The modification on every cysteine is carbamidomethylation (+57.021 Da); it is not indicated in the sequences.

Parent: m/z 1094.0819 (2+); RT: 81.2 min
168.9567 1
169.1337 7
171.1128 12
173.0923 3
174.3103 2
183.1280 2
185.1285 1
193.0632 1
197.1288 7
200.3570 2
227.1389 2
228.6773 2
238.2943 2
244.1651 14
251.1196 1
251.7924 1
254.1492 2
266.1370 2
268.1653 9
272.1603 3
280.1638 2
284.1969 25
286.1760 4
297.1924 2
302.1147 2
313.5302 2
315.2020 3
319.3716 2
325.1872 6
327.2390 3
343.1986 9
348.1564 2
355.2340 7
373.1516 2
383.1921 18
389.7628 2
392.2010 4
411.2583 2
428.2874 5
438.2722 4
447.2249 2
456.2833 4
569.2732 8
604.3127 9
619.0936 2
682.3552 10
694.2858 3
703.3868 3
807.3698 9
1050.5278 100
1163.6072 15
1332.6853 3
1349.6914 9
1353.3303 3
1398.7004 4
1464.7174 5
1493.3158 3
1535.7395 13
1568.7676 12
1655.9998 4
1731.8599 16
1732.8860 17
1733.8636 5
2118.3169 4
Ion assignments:
y(2) +PK	244.17
y(5) +SCL	604.31
y(6) +V	703.39
y(9) +PSY	1050.53
y(10) +L	1163.61
y(11) +W	1349.69
y(12) +D	1464.72
b(2) +GI	171.11
b(3) +L	284.20
b(4) +A	355.23
b(5) +T	456.28
y(2)-NH3	227.14
b(5)-H2O	438.27
a(4)	327.24
a(5)	428.29
int(PV-CO)	169.13
int(AT)	173.09
int(LA)	185.13
int(PV)	197.13
int(PVA)	268.17
int(LAT)	286.18
int(DW)	302.11
int(PSY)	348.16
int(ADW)	373.15
int(PVAD)	383.19
int(PSYV)	447.22
int(PVADW)	569.27
int(PVADWL)	682.36
int(PSYVSC)	694.29
Hits: {"GILATPVADWLPSYVSCLPK": "near certain"}
Mods: only the fixed ones
Chemical formula: C102H159N23O28S
Theoretical neutral mass: 2186.1446 Da
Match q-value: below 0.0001
Protein's organism: Schistosoma mansoni
Observed mass: 2186.149 Da
Order taken from the database: G1-I2, P6-A8, P12-Y14, S16-L18, P19-K20

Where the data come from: Organism of origin: Schistosoma mansoni. The proteins had been digested by trypsin.